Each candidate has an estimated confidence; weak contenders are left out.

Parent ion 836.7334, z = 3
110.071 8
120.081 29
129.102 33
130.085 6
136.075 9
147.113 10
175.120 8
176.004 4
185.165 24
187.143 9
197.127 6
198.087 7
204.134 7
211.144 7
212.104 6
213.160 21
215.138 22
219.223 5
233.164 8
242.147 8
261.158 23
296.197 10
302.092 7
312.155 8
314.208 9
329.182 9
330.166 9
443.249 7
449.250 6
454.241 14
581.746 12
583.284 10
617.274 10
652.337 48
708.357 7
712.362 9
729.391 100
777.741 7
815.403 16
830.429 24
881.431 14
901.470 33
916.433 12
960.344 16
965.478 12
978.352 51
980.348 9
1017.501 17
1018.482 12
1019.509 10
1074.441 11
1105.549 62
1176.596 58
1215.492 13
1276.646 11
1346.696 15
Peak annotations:
mz,ion
147.113,y1 +K
729.391,y6
830.429,y7 +T
901.470,y8 +A
1105.549,y10 +GF
1176.596,y11 +A
1346.696,y13 +AV
329.182,b3 +QSL
617.274,b5 +QC[Carbamidomethyl]
978.352,b8 +MDD
129.102,y1-18
130.085,y1-17
712.362,y6-17
198.087,b2-18
312.155,b3-17
960.344,b8-18
1074.441,b9-17
1215.492,b11-18
212.104,internal PN
242.147,internal LQ
583.284,internal PNENK
120.081,immonium F
What it could be:
1) QSLQC[Carbamidomethyl]MDDIAAVAGFATPNENKK, probable, 90%
Modified residues: carbamidomethylation on C5; Elemental formula: C105H170N30O37S2; Error: -0.0 ppm; Bonds covered: 10 of 22; Organism: Apis mellifera; Neutral mass: 2507.178 Da

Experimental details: The biological material was derived from Apis mellifera. Digestion was done with trypsin. Spectra were acquired on Q Exactive.